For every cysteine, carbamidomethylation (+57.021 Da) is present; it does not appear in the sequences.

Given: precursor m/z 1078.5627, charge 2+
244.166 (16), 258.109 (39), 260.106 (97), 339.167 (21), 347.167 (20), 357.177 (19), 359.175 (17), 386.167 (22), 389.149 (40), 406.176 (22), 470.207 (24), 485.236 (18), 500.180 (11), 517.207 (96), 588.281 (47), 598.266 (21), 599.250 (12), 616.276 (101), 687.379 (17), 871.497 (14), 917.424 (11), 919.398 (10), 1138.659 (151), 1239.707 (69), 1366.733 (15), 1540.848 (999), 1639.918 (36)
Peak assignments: y15 = 1540.848 | y11 = 1138.659 | b5 = 616.276 | b2 = 260.106 | b4 = 517.207 | y12 = 1239.707 | a5 = 588.281 | b3 = 389.149 | int(QE) = 258.109 | y16 = 1639.918 | int(QEQ) = 386.167 | int(EQV-H2O) = 339.167 | b5-H2O = 598.266 | y3 = 347.167 | int(EQV) = 357.177 | int(QEQV) = 485.236 | y6 = 687.379 | y8 = 871.497 | b5-NH3 = 599.250 | b4-NH3 = 500.180 | b8 = 917.424
Leading candidate: MQEQVPGFTPGLAILQVGDR
ID confidence: highly likely, 90%
Close rivals: none found
Mods: none; Mass error: +0.6 ppm; Backbone bonds with an ion: 9 of 19; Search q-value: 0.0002; From protein: C-1-tetrahydrofolate synthase, cytoplasmic (Mthfd1, Q922D8); Order not fixed by the main ion series: M1-Q2, P6-F8, P10-L12, A13-I14, L15-V17, G18-R20

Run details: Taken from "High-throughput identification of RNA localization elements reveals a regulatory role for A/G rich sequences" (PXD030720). Source organism: Mus musculus. Sample conditions: material: RNA pull-down eluate from differentiated neuronal cell lysate; extract: desthiobiotinylated RNA affinity purification. Proteolytic enzyme: trypsin. Instrument = Q Exactive HF. Note that fragments of known charge are reported as if singly charged.